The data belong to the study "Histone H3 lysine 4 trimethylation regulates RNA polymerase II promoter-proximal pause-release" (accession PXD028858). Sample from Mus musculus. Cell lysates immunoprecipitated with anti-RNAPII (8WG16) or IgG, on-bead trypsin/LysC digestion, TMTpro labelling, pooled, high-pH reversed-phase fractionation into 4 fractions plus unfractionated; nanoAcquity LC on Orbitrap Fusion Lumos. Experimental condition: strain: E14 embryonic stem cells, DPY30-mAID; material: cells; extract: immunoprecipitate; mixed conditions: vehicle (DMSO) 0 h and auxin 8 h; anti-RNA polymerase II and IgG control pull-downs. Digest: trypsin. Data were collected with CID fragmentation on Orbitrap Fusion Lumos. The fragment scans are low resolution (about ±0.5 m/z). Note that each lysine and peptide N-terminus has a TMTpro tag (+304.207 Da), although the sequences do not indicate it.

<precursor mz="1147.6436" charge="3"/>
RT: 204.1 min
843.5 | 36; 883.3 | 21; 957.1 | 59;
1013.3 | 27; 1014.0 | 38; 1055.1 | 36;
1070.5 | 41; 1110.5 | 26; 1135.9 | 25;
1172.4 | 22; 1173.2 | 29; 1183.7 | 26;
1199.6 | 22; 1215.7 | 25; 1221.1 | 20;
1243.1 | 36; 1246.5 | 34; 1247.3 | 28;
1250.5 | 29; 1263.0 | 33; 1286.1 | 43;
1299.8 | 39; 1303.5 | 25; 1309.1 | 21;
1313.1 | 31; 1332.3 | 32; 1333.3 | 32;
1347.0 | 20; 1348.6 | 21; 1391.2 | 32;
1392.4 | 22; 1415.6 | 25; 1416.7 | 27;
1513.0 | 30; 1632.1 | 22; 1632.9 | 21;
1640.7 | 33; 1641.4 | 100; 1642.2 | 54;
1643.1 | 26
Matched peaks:
y8 843.5
y11 +NTD 1173.2
y13 +IE 1415.6
b10^2+ 883.3
b11^2+ +F 957.1
b12^2+ +I 1013.3
b13^2+ +I 1070.5
b17^2+ 1299.8
b18-18^2+ 1347.0
y13 iso1 1416.7
Call: ITELTEENVKFIIENTDLAVANSIR (0.90)
Theoretical neutral mass: 3439.9059 Da
Explained intensity: 26%
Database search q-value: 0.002
Measured neutral mass: 3439.909 Da